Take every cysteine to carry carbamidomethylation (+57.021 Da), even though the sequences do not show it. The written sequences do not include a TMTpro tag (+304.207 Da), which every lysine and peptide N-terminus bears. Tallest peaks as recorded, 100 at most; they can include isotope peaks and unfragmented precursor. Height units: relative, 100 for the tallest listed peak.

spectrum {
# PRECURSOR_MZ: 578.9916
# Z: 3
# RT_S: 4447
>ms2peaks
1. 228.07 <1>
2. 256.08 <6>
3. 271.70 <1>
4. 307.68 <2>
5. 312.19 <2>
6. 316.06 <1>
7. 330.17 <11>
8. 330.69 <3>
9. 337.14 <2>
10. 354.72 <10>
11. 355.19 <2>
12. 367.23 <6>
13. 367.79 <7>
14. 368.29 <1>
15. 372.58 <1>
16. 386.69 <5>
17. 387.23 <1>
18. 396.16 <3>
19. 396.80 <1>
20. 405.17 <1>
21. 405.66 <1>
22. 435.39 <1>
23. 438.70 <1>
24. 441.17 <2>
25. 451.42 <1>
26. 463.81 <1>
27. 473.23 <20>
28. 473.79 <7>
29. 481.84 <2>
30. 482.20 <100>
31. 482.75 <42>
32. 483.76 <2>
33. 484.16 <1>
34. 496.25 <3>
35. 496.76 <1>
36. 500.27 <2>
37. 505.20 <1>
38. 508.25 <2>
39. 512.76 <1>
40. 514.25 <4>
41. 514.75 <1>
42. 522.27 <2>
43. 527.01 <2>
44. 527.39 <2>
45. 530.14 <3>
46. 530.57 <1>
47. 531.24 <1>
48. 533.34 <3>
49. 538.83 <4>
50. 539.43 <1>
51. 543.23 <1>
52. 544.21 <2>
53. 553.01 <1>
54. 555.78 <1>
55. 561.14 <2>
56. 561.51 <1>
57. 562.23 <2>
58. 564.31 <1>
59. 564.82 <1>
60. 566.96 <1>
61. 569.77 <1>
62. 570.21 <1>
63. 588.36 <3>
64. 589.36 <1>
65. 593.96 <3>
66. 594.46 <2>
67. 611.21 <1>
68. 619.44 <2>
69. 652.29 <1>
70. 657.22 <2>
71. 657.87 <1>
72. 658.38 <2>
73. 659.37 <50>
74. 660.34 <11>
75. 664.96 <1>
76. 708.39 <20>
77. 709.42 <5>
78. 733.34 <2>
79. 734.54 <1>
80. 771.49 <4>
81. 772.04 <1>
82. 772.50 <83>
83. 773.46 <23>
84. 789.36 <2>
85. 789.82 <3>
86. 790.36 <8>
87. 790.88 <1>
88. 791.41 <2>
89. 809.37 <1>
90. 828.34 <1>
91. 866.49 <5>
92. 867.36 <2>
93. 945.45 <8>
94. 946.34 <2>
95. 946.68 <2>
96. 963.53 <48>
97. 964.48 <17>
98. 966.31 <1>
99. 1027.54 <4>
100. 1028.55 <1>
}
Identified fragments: 708.39 is y6 | 354.72 is y6++ | 866.49 is y8 | 963.53 is y9 | 482.20 is y9++ | 538.83 is y10++ | 588.36 is b2 | 659.37 is b3 | 330.17 is b3++ | 772.50 is b4 | 1027.54 is b7 | 514.25 is b7++ | 473.23 is y9-H2O++ | 589.36 is b2 isotope | 660.34 is b3 isotope | 709.42 is y6 isotope | 773.46 is b4 isotope | 867.36 is y8 isotope | 964.48 is y9 isotope | 1028.55 is b7 isotope
Possible identities:
- PWAIPGTPGLEHR, 75%
- PWALPGTPGLEHR, 25%
The sequence fits with Ile and with Leu.

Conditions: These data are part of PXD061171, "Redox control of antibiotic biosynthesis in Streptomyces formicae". Organism of origin: Streptomyces formicae. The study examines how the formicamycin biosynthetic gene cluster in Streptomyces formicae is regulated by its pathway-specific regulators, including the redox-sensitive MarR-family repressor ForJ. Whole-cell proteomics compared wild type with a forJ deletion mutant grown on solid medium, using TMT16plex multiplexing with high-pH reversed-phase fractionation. The peptides come from proteins digested with trypsin. Fragmentation by CID; spectra measured on Orbitrap Eclipse. Low-resolution MS/MS; allow 0.5 m/z on fragment masses.